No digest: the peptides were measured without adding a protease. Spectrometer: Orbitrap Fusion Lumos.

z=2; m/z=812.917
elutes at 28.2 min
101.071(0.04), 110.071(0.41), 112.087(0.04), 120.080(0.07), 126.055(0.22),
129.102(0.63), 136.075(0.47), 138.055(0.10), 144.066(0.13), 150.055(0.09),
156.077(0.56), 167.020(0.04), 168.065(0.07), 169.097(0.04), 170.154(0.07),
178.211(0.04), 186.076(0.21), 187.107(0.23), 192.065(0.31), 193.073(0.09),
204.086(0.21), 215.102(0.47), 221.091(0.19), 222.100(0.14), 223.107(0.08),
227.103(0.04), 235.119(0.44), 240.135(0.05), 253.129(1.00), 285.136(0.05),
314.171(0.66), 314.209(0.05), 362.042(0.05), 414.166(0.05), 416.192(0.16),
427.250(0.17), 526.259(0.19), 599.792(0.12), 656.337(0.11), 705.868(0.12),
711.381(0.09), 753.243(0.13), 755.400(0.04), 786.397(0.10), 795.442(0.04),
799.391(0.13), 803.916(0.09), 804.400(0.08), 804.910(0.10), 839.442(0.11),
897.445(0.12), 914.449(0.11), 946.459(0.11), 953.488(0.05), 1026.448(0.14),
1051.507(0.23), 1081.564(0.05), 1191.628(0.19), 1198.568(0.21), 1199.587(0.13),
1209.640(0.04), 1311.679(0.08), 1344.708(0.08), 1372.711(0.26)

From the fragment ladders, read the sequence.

The neutral mass calculated from the precursor m/z 812.917 and charge 2+ is 1623.819 Da.

y series, read from the C-terminus, beginning at water plus a proton (19.018):
y1 156.077: +137.059 = H
y2 253.129: +97.052 = P
y3 416.192: +163.063 = Y
y? 786.397: +370.205 = a gap, left open
y? 914.449: +128.052 = Q
y? 1051.507: +137.058 = H
y? 1198.568: +147.061 = F
The gap from the last y ion to the whole peptide (MH+) is 426.26, which corresponds to a gap, left open

Beginning at a proton (1.007), read the b ions from the N-terminus:
b2 215.102: +214.095 = perhaps D + V (order unknown)
b3 314.171: +99.069 = V
b4 427.250: +113.079 = L/I
b6 711.381: +284.131 = perhaps F + H (order unknown)
b7 839.442: +128.061 = Q
b8 953.488: +114.046 = N
b9 1081.564: +128.076 = K
b10 1209.640: +128.076 = Q
b11 1372.711: +163.071 = Y
From the final b ion to the whole peptide (MH+ minus water): 234.11 = perhaps A + Y, or F + S, or H + P (order unknown)

Combined: <214.095>VLFHQNKQYPH. These steps give only the mass of each gap. Each L may be isoleucine.

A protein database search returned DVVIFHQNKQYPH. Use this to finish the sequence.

DV weighs 214.095, for the gap of 214.095.
Calculated mass 1623.816 Da; observed 1623.819 Da.

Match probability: 0.99
Peak assignments:
- imm Q, 101.071
- imm H, 110.071
- imm F, 120.080
- imm Y, 136.075
- y1, 156.077
- a2, 187.107
- b2, 215.102
- y2-H2O, 235.119
- y2, 253.129
- internal FH, 285.136
- b3, 314.171
- y3, 416.192
- b4, 427.250
- y8++, 526.259
- y9++, 599.792
- y10++, 656.337
- y11++, 705.868
- b6, 711.381
- y12++, 755.400
- y6, 786.397
- precursor-H2O++, 803.916
- precursor-NH3++, 804.400
- b7, 839.442
- y7, 914.449
- b8, 953.488
- y8, 1051.507
- b9, 1081.564
- b10-H2O, 1191.628
- y9, 1198.568
- b10, 1209.640
- y10, 1311.679
- a11, 1344.708
- b11, 1372.711